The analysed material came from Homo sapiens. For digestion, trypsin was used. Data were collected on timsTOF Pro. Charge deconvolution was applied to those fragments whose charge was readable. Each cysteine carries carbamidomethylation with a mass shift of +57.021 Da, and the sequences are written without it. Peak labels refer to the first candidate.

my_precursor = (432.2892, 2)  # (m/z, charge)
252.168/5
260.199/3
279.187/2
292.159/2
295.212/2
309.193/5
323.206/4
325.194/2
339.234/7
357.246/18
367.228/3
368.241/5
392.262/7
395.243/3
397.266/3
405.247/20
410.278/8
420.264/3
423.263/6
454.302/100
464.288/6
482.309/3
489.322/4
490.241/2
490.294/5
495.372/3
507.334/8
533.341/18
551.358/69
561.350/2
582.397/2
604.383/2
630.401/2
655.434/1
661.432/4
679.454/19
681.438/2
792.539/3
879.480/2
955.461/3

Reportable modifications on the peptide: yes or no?
Negative.

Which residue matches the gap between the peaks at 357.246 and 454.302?
The match is proline (P): gap 97.056, residue mass 97.053.

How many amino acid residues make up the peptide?
8 residues long.

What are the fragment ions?
260.20 y2, 357.25 y3, 454.30 y4, 551.36 y5, 679.45 y6, 792.54 y7, 410.28 b4, 507.33 b5, 604.38 b6, 295.21 b3-H2O, 392.26 b4-H2O, 489.32 b5-H2O, 420.26 int(KPPP)

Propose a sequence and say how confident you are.
ALKPPPIK
Est. probability: 99%

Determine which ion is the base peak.
The peak at m/z 454.302 is assigned to y4, which represents the last 4 residues (PPIK), charge 1+.

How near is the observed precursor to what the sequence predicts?
Calculation gives m/z 432.2893, hence an error of -0.2 ppm.